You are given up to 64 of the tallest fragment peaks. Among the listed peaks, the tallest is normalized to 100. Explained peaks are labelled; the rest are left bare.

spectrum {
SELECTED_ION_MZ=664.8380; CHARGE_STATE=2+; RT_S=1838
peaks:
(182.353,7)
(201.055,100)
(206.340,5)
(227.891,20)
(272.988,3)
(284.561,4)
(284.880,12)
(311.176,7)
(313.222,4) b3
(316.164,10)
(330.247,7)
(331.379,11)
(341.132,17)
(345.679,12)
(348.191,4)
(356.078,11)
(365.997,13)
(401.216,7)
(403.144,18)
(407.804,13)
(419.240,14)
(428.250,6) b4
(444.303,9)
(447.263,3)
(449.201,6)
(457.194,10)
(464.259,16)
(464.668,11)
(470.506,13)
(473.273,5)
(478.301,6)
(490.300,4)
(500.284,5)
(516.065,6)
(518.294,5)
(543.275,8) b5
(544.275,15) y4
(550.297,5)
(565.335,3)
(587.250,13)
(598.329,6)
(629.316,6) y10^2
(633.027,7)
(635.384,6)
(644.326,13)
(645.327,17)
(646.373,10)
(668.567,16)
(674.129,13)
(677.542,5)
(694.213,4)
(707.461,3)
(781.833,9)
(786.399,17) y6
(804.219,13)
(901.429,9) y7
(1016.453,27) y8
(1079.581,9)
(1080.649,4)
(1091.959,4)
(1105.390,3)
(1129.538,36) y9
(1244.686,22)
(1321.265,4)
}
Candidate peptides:
#1 AKIDN[+0.9840]LEYYAK (secure)
Chemical formula: C61H93N13O20
Explained intensity: 18%
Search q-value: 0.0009
Measured neutral mass: 1327.661 Da
Order taken from the database: L6-E7, Y8-K11

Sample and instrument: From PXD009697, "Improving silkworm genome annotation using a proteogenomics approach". Sample: Bombyx mori. Protein cleavage by trypsin. Instrument used: LTQ Orbitrap.